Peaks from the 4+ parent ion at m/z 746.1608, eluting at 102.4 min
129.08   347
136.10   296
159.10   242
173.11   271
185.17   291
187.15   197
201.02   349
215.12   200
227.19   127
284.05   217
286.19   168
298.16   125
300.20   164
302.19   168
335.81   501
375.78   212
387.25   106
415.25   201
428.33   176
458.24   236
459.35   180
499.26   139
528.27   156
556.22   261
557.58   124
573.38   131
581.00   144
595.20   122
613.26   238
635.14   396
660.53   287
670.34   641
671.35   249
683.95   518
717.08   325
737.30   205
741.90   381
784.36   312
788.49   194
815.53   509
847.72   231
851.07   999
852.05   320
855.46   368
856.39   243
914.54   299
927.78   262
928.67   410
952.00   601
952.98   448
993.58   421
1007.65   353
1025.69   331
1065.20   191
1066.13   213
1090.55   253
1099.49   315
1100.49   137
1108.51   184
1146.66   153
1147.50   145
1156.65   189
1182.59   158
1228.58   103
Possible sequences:
* AETLIGKGLIDAVAFGRDWIANPDLVAR	99%
Monoisotopic mass: 2980.6134 Da; Error: +0.2 ppm; Cleavages seen: 15 of 27; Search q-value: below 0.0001; Order taken from the database: A1-E2, G6-I10, D11-A12, F15-D18, L25-R28
Ion assignments: y15++ 851.07, y6 670.34, y14++ 815.53, y6++ 335.81, y18++ 993.58, y8 855.46, b19++ 1007.65, b2 201.02, b21++ 1099.49, y7 784.36, b18++ 914.54, a2 or y3++ 173.11, y5-NH3 or b11++ 556.22, b21-H2O++ 1090.55, y6 M+1 671.35, y8 M+1 856.39, immonium W 159.10, y4 458.24, b3-H2O 284.05, b4 415.25, b22++ 1156.65, y8++ 428.33, b3 302.19, b12 1182.59, b5 528.27, y5 573.38

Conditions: Protease used: trypsin. Instrument = Orbitrap Fusion; fragmentation = HCD. MS2 resolution: low (0.5 m/z tolerance).